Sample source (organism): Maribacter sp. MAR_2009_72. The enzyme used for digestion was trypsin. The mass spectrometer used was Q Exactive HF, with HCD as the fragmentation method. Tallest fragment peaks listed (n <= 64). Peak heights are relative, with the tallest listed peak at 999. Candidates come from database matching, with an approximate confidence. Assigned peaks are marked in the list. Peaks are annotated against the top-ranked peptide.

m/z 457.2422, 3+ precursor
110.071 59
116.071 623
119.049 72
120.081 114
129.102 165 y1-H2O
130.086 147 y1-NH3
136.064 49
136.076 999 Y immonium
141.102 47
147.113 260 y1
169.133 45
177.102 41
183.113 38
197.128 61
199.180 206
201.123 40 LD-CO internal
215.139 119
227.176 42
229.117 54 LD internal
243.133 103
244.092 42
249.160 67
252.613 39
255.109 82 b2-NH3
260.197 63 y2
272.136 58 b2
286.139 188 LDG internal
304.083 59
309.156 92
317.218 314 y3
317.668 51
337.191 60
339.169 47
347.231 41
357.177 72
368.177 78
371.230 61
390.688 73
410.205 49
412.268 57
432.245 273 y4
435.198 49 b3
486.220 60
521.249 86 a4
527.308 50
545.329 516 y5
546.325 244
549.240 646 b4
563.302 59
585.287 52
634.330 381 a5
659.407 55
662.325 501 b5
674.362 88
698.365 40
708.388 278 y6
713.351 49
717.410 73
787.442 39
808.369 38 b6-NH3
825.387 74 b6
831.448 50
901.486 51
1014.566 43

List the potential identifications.
DRYNLYLDGLK (confidence 99%)